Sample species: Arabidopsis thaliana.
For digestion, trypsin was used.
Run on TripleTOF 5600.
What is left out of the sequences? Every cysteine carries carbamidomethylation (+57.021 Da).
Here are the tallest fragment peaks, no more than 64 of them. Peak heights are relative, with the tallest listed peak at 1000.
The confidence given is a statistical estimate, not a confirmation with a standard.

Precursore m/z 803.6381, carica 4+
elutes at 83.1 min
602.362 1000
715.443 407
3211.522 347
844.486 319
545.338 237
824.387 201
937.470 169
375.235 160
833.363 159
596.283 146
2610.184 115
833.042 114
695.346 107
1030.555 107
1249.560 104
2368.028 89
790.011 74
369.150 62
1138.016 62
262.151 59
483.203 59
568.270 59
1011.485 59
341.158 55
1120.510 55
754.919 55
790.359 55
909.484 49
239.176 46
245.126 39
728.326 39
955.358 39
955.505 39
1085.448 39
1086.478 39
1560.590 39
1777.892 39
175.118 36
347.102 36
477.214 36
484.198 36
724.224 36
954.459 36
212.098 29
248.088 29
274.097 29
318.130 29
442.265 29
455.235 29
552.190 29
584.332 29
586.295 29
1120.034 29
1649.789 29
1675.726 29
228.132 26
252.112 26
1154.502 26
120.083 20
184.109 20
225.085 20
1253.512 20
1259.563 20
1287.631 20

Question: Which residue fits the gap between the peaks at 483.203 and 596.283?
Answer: Gap of 113.080 observed, consistent with residue mass 113.084 for leucine or isoleucine (L/I).

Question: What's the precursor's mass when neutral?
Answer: Result 3210.523 Da; calc: (m/z − 1.00728) × 4.

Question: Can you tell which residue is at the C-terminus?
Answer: Arginine, written R.

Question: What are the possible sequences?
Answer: SSGHNLVELPNAGHHVQEDCGEELGGIISR
Confidence: 99%
Runners-up: none in contention

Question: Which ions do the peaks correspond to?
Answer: y1 = 175.118, y2 = 262.151, y3 = 375.235, y5 = 545.338, y6 = 602.362, y7 = 715.443, y8 = 844.486, y10 = 1030.555, y21++ = 1138.016, b4 = 369.150, b5 = 483.203, b6 = 596.283, b7 = 695.346, b8 = 824.387, b9 = 937.470, b16 = 1649.789, b17 = 1777.892, b19++ = 1011.485, b22 = 2368.028, b22+++ = 790.011, b23+++ = 833.042, b24 = 2610.184, y2-NH3 = 245.126, y9-H2O = 955.505, a4 = 341.158, parent = 3211.522, int(NL) = 228.132, int(CGE) = 347.102

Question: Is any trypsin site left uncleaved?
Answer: None present.

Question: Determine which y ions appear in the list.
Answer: y1, y2, y3, y5, y6, y7, y8, y10 and y21.

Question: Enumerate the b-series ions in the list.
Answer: b4, b5, b6, b7, b8, b9, b16, b17, b19, b22, b23 and b24.